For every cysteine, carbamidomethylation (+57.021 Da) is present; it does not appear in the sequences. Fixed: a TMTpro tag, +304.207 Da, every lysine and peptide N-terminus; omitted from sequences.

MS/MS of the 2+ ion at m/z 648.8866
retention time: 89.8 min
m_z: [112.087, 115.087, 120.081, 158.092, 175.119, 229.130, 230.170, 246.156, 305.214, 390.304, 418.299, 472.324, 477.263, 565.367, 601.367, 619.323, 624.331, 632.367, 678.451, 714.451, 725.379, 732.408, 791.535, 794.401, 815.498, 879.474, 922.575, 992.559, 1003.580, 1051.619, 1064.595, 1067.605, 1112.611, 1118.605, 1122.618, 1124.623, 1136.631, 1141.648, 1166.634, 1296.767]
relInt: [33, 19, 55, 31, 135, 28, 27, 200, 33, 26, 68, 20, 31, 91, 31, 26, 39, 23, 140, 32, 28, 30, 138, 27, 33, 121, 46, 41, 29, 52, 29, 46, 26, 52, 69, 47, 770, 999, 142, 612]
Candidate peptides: {"LFILMEAR": 0.99}
Intensity explained: 42%
Cleavages seen: 7 of 7
Measured neutral mass: 1295.759 Da
Order taken from the database: none
Annotated peaks:
175.119 y1
246.156 y2
619.323 y5
732.408 y6
879.474 y7
418.299 b1
565.367 b2
678.451 b3
791.535 b4
922.575 b5
1051.619 b6
158.092 y1-NH3
229.130 y2-NH3
390.304 a1
1296.767 prec
112.087 Imm-R-NH3
120.081 Imm-F
305.214 cleaved tag

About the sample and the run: The sample originates from Rattus norvegicus. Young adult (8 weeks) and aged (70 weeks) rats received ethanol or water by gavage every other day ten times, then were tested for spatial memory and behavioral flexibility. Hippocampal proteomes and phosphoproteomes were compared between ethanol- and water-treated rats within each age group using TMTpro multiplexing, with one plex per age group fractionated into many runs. Protein cleavage by trypsin. Spectrometer: Q Exactive HF.